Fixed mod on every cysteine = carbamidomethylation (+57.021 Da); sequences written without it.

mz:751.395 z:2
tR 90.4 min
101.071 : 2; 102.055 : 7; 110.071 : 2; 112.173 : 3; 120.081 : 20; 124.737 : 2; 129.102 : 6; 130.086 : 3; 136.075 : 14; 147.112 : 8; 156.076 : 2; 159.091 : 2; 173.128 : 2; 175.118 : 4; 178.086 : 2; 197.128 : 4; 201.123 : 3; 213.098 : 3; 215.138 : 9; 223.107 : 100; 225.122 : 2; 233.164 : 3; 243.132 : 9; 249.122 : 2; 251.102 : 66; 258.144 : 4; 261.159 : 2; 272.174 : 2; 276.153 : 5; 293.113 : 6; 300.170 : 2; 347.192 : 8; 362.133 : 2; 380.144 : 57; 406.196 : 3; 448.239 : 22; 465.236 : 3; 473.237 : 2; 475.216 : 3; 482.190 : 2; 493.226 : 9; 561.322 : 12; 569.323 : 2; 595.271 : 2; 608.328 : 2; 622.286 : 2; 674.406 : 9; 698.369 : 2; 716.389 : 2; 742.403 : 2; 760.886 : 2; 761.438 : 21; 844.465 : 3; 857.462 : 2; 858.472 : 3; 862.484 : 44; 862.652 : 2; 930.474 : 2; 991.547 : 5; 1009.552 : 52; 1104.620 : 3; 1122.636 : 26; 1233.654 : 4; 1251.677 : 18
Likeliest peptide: SYELFTSLLTAEK
Certainty: confident, 99%
Matched intensity: 90%
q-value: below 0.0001
Order not fixed by the main ion series: S1-Y2
Ions assigned:
223.107  a2
251.102  b2
380.144  b3
1009.552  y9
862.484  y8
1122.636  y10
448.239  y4
761.438  y7
120.081  Imm-F
1251.677  y11
136.075  Imm-Y
561.322  y5
215.138  internal LT
493.226  b4
674.406  y6
243.132  internal EL
347.192  y3
147.112  y1
102.055  Imm-E
129.102  y1-H2O
293.113  internal YE
991.547  y9-H2O
276.153  y2
258.144  y2-H2O
197.128  internal LT-H2O
130.086  y1-NH3
233.164  internal LF-CO
475.216  b4-H2O
406.196  internal YEL
201.123  internal SL
1104.620  y10-H2O
249.122  internal FT
362.133  b3-H2O
622.286  b5-H2O
261.159  internal LF
225.122  internal EL-H2O
173.128  internal SL-CO

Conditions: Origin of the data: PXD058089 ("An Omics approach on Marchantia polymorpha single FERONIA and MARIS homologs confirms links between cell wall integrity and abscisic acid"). Sample origin: Marchantia polymorpha. Sample details: run type: fraction series; material: thallus with rhizoids; pooled conditions: Tak-1, Tak-2, Mpfer-1, Mpmri-1; extract: strong cation exchange fractionation; fraction: SCX fraction 8. Enzyme: trypsin. Acquisition: HCD on Q Exactive Plus.